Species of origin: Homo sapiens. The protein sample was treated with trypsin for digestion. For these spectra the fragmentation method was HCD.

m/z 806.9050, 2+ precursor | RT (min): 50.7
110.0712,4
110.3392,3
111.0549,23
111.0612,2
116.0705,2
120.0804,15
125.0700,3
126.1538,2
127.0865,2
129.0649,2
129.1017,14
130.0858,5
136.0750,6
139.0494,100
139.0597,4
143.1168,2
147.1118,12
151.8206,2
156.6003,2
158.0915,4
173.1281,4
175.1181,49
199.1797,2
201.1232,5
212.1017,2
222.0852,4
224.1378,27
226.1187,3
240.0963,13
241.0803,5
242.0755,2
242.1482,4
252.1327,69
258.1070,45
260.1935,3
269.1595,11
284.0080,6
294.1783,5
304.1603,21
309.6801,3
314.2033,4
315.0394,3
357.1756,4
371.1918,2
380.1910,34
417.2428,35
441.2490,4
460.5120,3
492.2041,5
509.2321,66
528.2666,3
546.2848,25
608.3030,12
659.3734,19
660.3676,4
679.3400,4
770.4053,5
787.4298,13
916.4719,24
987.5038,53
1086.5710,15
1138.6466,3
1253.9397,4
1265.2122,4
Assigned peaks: 139.0494 is b2-H2O | 252.1327 is b3-H2O | 509.2321 is b5-H2O | 987.5038 is y8 | 175.1181 is y1 | 258.1070 is internal QE | 417.2428 is y3 | 380.1910 is b4-H2O | 546.2848 is y4 | 916.4719 is y7 | 304.1603 is y2 | 659.3734 is y5 | 1086.5710 is y9 | 787.4298 is y6 | 240.0963 is internal QE-H2O | 770.4053 is y6-NH3 | 357.1756 is internal QEV | 679.3400 is b7-H2O | 158.0915 is y1-NH3 | 242.1482 is a3 | 371.1918 is internal LQE | 129.0649 is a2
Top candidate: (+42.01)-GGLQEVAEQLELER, confident, 99%
PTMs: acetylation on the N-terminus
Monoisotopic mass: 1611.8104 Da
Matched intensity: 72%
From protein: CCR4-NOT transcription complex subunit 7 (CNOT7, Q9UIV1)
Residues: 207-220
Protein's organism: Homo sapiens
Stretches of unproven order: G1-E5